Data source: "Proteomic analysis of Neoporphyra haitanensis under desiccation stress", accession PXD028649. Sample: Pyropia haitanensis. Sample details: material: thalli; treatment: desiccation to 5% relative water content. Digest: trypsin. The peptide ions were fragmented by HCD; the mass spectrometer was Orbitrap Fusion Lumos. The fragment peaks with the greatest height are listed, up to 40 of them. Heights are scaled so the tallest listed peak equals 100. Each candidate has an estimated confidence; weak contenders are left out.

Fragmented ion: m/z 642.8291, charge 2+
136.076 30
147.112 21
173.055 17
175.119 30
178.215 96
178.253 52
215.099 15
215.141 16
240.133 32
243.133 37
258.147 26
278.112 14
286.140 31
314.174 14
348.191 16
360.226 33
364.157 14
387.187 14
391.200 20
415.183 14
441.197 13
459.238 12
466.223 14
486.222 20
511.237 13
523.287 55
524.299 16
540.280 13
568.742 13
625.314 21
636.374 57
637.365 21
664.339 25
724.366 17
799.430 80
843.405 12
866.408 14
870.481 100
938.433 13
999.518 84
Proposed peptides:
#1 N(+0.98)GLEAYLYNVK [98%]
Mods: deamidation on N1 | Molecular formula: C59H89N13O19 | Monoisotopic mass: 1283.6398 Da | Precursor error: +3.0 ppm | Intensity explained: 60% | Backbone bonds with an ion: 8 of 10 | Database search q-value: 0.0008 | Measured neutral mass: 1283.644 Da
Fragment ions: 147.112 [y1]; 360.226 [y3]; 523.287 [y4]; 636.374 [y5]; 799.430 [y6]; 870.481 [y7]; 999.518 [y8]; 173.055 [b2]; 286.140 [b3]; 415.183 [b4]; 486.222 [b5]; 258.147 [a3]; 387.187 [a4]; 215.141 [internal LE-CO]; 243.133 [internal LE]; 278.112 [internal YN]; 314.174 [internal LEA]; 348.191 [internal AYL]; 391.200 [internal LYN]; 136.076 [Imm-Y]